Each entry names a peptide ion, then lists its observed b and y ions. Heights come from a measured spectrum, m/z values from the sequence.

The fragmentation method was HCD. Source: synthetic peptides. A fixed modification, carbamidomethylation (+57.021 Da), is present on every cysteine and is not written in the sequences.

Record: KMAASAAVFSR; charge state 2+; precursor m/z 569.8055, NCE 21
[
260.143		23 b2+
262.151		3 y2+
331.180		11 b3+
402.217		17 b4+
409.219		9 y3+
489.249		8 b5+
505.758		7 y10++
508.288		7 y4+
560.286		17 b6+
579.325		17 y5+
631.323		3 b7+
650.362		16 y6+
730.392		7 b8+
737.394		35 y7+
808.431		30 y8+
879.468		90 y9+
1010.509		100 y10+
]

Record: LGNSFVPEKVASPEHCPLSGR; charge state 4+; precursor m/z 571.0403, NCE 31
[
171.113		21 b2+
175.119		4 y1+
232.140		1 y2+
265.158		1 y5++
285.156		6 b3+
319.172		4 y3+
345.174		4 y6++
372.188		3 b4+
413.703		16 y7++
432.257		3 y4+
479.914		3 y13+++
526.751		18 y9++
529.309		53 y5+
555.279		44 y15+++
570.267		10 y10++
571.814		11 b11++
588.302		10 y16+++
605.785		11 y11++
637.324		4 y17+++
655.320		16 y12++
666.335		9 y18+++
689.340		26 y6+
704.349		8 y19+++
719.367		19 y13++
723.357		21 y20+++
783.888		7 y14++
826.399		10 y7+
832.415		100 y15++
881.949		13 y16++
955.483		6 y17++
998.999		3 y18++
1052.494		16 y9+
1139.526		8 y10+
1210.563		9 y11+
1309.632		3 y12+
]

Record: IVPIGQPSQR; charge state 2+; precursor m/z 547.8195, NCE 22
[
175.119		1 y1+
213.160		5 b2+
303.178		1 y2+
310.213		1 b3+
390.210		1 y3+
393.217		1 y7++
423.297		1 b4+
441.743		100 y8++
480.318		1 b5+
487.262		2 y4+
491.277		1 y9++
608.377		1 b6+
615.321		1 y5+
672.342		3 y6+
785.426		1 y7+
882.479		8 y8+
981.548		1 y9+
]

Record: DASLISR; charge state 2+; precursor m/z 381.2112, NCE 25
[
175.119		7 y1+
187.071		31 b2+
244.663		2 y4++
262.151		17 y2+
274.103		11 b3+
288.179		2 y5++
375.235		56 y3+
387.187		2 b4+
488.319		34 y4+
575.351		100 y5+
]

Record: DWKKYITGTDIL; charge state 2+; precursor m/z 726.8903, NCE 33
[
132.102		9 y1+
245.186		16 y2+
302.114		18 b2+
430.208		3 b3+
468.253		3 b7++
518.282		1 y5+
547.287		30 b9++
558.303		6 b4+
576.337		1 y10++
604.801		100 b10++
619.330		3 y6+
661.343		6 b11++
669.377		3 y11++
721.367		11 b5+
834.451		14 b6+
935.499		5 b7+
992.520		3 b8+
1023.572		3 y9+
1093.568		4 b9+
1151.667		3 y10+
1208.595		14 b10+
1321.679		1 b11+
]

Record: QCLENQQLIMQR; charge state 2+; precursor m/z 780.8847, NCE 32
[
175.119		37 y1+
289.096		37 b2+
303.178		33 y2+
402.181		11 b3+
434.218		100 y3+
547.302		64 y4+
645.266		7 b5+
660.386		40 y5+
788.445		41 y6+
916.503		34 y7+
1030.546		70 y8+
1159.589		52 y9+
1272.673		50 y10+
1432.703		6 y11+
]

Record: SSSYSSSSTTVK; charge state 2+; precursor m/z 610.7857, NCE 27
[
147.113		6 y1+
175.071		19 b2+
246.181		2 y2+
262.103		9 b3+
347.229		3 y3+
398.706		1 y8++
425.167		5 b4+
448.277		3 y4+
480.238		5 y9++
512.199		3 b5+
523.754		5 y10++
535.309		6 y5+
567.270		2 y11++
599.231		1 b6+
622.341		18 y6+
709.373		41 y7+
796.405		100 y8+
959.468		34 y9+
1046.500		34 y10+
1133.532		1 y11+
]

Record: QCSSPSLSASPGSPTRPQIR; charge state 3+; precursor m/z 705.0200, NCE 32
[
175.119		8 y1+
289.096		6 b2+
376.129		9 b3+
463.161		3 b4+
513.314		3 y4+
554.815		15 y10++
598.331		6 y11++
633.849		12 y12++
677.365		29 y13++
733.907		12 y14++
777.423		18 y15++
825.950		100 y16++
869.466		41 y17++
912.982		14 y18++
1159.505		6 b12+
]

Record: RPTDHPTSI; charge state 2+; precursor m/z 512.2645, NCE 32
[
110.071		2 imm(H)
132.102		1 y1+
219.134		6 y2+
254.161		1 b2+
304.151		14 b5++
320.182		3 y3+
352.677		4 b6++
355.209		1 b3+
385.688		1 y7++
403.201		30 b7++
417.234		22 y4+
446.717		13 b8++
470.236		39 b4+
554.293		1 y5+
607.295		100 b5+
704.347		1 b6+
805.395		2 b7+
867.421		2 y8+
892.427		1 b8+
]

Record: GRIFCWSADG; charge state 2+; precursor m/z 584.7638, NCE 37
[
191.066		100 y2+
214.130		24 b2+
262.103		9 y3+
317.660		7 b5++
327.214		14 b3+
349.135		2 y4+
474.282		43 b4+
634.313		79 b5+
820.392		33 b6+
907.424		34 b7+
978.461		14 b8+
]

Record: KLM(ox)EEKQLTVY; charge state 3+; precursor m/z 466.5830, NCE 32
[
182.081		100 y1+
195.114		2 b3++
242.186		4 b2+
281.150		5 y2+
389.222		5 b3+
452.234		8 b7++
495.281		3 y4+
508.776		6 b8++
518.264		5 b4+
559.300		2 b9++
623.340		6 y5+
647.307		11 b5+
775.402		13 b6+
903.460		7 b7+
]